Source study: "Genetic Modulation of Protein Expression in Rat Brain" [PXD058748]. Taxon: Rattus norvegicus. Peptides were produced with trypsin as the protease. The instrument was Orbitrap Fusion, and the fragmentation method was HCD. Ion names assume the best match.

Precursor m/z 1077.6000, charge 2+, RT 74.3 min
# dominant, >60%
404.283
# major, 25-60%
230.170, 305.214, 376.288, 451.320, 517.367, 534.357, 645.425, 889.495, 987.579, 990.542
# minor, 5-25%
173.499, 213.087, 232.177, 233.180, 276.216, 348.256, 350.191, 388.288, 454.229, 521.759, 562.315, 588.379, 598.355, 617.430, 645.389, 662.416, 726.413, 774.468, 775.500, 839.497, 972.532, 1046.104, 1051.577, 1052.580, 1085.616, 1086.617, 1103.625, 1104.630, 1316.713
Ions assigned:
* 451.320 = y1 +K[TMTpro]
* 598.355 = y2 +M[Oxidation]
* 726.413 = y3 +Q
* 839.497 = y4 +L
* 1051.577 = y6 +PD
* 404.283 = b1 +[TMTpro]-V
* 517.367 = b2 +L
* 645.425 = b3 +Q
* 774.468 = b4 +E
* 889.495 = b5 +D
* 990.542 = b6 +T
* 1103.625 = b7 +L
* 534.357 = y2-CH4SO
* 662.416 = y3-CH4SO
* 775.500 = y4-CH4SO
* 987.579 = y6-CH4SO
* 972.532 = b6-H2O
* 1085.616 = b7-H2O
* 376.288 = a1
* 617.430 = a3
* 213.087 = int(PD)
* 454.229 = int(PDLQ)
* 305.214 = intact tag
* 1052.580 = y6 13C
* 1104.630 = b7 13C
Shortlist:
* [TMTpro]-VLQEDTLPDLQM[Oxidation]K[TMTpro] (99%)
Calculated monoisotopic mass: 2153.1899 Da
Matched intensity: 80%
From protein: Basigin (Bsg, P26453)
Protein positions: 177-189
Species: Rattus norvegicus